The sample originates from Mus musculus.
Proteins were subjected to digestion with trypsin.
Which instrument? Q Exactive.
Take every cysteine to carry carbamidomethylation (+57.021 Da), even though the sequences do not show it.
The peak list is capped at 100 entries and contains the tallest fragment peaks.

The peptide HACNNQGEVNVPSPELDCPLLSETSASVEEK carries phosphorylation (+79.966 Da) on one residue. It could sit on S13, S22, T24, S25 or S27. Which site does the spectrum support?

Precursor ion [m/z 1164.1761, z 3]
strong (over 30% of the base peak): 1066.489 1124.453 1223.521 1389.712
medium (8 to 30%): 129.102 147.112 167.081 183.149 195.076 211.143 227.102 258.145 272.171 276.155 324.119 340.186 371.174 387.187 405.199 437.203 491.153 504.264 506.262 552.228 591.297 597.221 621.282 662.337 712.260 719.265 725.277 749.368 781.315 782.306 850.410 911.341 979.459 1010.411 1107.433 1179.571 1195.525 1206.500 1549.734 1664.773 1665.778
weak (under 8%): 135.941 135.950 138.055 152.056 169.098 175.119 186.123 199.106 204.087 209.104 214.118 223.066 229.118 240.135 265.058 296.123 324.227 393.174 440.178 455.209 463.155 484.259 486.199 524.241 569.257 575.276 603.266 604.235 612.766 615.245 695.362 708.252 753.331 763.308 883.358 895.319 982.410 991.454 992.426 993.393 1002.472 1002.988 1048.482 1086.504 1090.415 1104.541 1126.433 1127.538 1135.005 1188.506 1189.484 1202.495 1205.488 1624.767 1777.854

The peptide is HACNNQGEVNVPS[+79.9663]PELDCPLLSETSASVEEK, with the modification on S13. On the basis of y10 at 1066.489, y11 at 1179.571 and y13 at 1389.712, the site that fits is S13, not S22. A fit to y10 at 1066.489, y11 at 1179.571 and y13 at 1389.712 is obtained with S13 and not with T24. Ion(s) y10 at 1066.489, y11 at 1179.571 and y13 at 1389.712: match for S13, no match for S25.

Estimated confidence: 99%
Matched peaks: y1 (147.112), y2 (276.155), y3 (405.199), y4 (504.264), y5 (591.297), y6 (662.337), y7 (749.368), y8 (850.410), y9 (979.459), y10 (1066.489), y11 (1179.571), y13 (1389.712), y13++ (695.362), y14 (1549.734), y15 (1664.773), y16 (1777.854), y18++ (1002.472), b2 (209.104), b5 (597.221), b6 (725.277), b7 (782.306), b8 (911.341), b9 (1010.411), b10 (1124.453), b11 (1223.521), y1-H2O (129.102), y2-H2O (258.145), y3-H2O (387.187), y10-H2O (1048.482), b6-NH3 (708.252), b9-NH3 (993.393), b10-NH3 (1107.433), b11-NH3 (1206.500), b11-H2O++ (603.266), a9 (982.410), a11 (1195.525), PL-CO internal (183.149), VN-CO internal (186.123), PE-CO internal (199.106), PL internal (211.143), VN internal (214.118), PE internal (227.102), EV internal (229.118), PS[+79.9663] internal (265.058), PLL internal (324.227), PEL internal (340.186), CPL internal (371.174), CPLL internal (484.259), LDCP internal (486.199), PS[+79.9663]PE internal (491.153), PS[+79.9663]PEL internal (604.235), PELDC internal (615.245), PS[+79.9663]PELD internal (719.265), y15 isotope (1665.778)